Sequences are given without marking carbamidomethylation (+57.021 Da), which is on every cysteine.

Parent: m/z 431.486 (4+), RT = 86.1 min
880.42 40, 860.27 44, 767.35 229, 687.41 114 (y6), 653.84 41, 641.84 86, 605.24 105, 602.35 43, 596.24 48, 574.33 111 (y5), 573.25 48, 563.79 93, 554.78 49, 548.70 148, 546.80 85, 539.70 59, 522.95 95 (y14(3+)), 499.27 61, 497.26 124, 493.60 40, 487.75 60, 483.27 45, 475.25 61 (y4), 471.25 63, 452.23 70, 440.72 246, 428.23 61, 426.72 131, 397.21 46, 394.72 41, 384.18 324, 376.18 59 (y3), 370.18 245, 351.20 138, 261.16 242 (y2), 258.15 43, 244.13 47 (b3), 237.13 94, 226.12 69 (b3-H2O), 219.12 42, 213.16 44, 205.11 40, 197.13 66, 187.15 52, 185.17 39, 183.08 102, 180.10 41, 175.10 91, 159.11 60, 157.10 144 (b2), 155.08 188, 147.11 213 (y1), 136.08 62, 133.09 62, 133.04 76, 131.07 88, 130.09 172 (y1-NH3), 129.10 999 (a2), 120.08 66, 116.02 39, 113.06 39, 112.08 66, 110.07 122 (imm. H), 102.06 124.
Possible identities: {"GVSVDRN[Deamidated]GHIIVVDNK": 0.99}
Molecular formula: C73H123N23O25 | Calculated mass: 1721.9060 Da | Matched intensity: 36% | Source protein: Tripartite motif-containing protein 2 (TRIM2, Q9C040) | Location: 580-595 | Taxon: Homo sapiens | Observed mass: 1721.915 Da

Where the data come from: The sample material stems from Homo sapiens. Sample conditions: material: colorectal tissue, microdissected cells (FFPE); clinical group: adenoma. Peptides were generated by digestion with trypsin. MS/MS fragmentation: HCD.